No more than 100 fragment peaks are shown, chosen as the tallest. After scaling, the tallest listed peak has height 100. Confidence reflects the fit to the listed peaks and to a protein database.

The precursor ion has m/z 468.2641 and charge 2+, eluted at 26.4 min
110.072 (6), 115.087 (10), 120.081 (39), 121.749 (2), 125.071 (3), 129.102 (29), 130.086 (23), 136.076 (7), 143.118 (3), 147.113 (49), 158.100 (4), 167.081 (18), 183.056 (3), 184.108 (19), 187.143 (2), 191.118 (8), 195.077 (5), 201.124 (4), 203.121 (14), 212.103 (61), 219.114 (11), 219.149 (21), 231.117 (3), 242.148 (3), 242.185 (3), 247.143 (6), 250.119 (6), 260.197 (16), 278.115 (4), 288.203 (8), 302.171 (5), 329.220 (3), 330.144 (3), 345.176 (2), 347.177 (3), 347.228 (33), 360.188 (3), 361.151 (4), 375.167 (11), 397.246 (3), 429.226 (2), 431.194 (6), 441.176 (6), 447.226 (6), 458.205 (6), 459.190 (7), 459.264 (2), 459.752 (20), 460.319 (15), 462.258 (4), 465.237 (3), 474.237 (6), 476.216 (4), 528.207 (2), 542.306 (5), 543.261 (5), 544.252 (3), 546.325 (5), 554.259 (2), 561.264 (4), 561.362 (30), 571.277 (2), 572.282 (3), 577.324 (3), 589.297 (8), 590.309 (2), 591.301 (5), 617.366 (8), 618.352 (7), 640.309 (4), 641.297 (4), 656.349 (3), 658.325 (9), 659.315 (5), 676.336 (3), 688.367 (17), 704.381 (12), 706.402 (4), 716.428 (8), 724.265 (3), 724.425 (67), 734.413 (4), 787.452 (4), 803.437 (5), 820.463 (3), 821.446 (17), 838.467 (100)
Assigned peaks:
147.113	y1
260.197	y2
347.228	y3
460.319	y4
561.362	y5
724.425	y6
838.467	y7
212.103	b2
375.167	b3
476.216	b4
589.297	b5
676.336	b6
129.102	y1-H2O
130.086	y1-NH3
242.185	y2-H2O
329.220	y3-H2O
820.463	y7-H2O
821.446	y7-NH3
195.077	b2-NH3
458.205	b4-H2O
459.190	b4-NH3
658.325	b6-H2O
184.108	a2
459.264	precursor-H2O 2+
459.752	precursor-NH3 2+
201.124	int. LS
250.119	int. NY-CO
278.115	int. NY
302.171	int. TLS
465.237	int. YTLS
136.076	Imm-Y
Proposed peptides:
* PNYTLSLK (confidence 0.99)
Modified residues: none; Molecular formula: C43H70N10O13; Monoisotopic mass: 934.5124 Da; Intensity explained: 63%; Bonds covered: 7 of 7; From protein: AP-2 complex subunit beta (AP2B1, P63010); Residues: 910-917; Protein's organism: Homo sapiens; Measured neutral mass: 934.514 Da; Residues the ladder does not order: none

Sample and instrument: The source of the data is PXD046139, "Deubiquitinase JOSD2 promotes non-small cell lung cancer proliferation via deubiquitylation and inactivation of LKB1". Material from Homo sapiens was analysed. The study asks how the deubiquitinase JOSD2 promotes non-small cell lung cancer growth, and it identifies LKB1 as a substrate whose kinase activity JOSD2 suppresses. Cleavage enzyme: trypsin. The measurements used Q Exactive Plus as the mass spectrometer and HCD for fragmentation.